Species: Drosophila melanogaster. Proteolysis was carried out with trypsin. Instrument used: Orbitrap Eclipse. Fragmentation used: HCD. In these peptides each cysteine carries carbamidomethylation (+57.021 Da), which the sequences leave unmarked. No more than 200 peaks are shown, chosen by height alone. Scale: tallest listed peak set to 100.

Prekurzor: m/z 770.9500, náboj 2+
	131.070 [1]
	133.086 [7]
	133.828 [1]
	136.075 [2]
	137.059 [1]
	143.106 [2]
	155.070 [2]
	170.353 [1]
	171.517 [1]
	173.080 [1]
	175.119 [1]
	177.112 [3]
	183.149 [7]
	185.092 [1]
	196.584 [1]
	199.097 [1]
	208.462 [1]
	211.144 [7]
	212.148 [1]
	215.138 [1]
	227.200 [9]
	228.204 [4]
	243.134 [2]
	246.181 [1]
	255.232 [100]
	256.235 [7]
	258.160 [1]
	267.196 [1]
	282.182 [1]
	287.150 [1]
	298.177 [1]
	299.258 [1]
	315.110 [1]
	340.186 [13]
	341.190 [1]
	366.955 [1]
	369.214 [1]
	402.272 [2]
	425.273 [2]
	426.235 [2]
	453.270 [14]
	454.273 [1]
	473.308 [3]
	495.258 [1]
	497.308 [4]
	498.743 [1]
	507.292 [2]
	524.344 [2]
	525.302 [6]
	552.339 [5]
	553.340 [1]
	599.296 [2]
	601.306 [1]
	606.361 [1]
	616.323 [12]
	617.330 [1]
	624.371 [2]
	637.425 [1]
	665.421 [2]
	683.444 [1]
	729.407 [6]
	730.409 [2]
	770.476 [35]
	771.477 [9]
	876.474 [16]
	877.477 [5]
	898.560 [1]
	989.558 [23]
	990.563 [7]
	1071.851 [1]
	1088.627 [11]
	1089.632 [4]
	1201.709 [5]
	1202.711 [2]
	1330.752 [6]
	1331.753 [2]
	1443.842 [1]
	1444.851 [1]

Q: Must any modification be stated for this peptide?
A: Modifications to report: none.

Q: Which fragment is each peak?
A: 175.119 -> y1 +R; 616.323 -> y5; 729.407 -> y6 +L; 876.474 -> y7 +F; 989.558 -> y8 +L; 1088.627 -> y9 +V; 1201.709 -> y10 +L; 1330.752 -> y11 +E; 1443.842 -> y12 +L; 211.144 -> b2 +PL; 340.186 -> b3 +E; 453.270 -> b4 +L; 552.339 -> b5 +V; 665.421 -> b6 +L; 599.296 -> y5-NH3; 183.149 -> a2; 425.273 -> a4; 524.344 -> a5; 637.425 -> a6; 215.138 -> LE-CO internal; 243.134 -> LE internal; 282.182 -> LPA internal; 473.308 -> LVLF internal; 212.148 -> b2 isotope; 341.190 -> b3 isotope; 454.273 -> b4 isotope; 553.340 -> b5 isotope; 617.330 -> y5 isotope; 730.409 -> y6 isotope; 877.477 -> y7 isotope; 990.563 -> y8 isotope; 1089.632 -> y9 isotope; 1202.711 -> y10 isotope; 1331.753 -> y11 isotope; 1444.851 -> y12 isotope

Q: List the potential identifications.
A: PLELVLFLPALCR (confidence 0.99)

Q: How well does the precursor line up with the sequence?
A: Since the calculated m/z is 770.9496, the error works out to +0.5 ppm.

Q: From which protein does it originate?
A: Large ribosomal subunit protein eL8 (RpL7A, P46223), residues 168 to 180.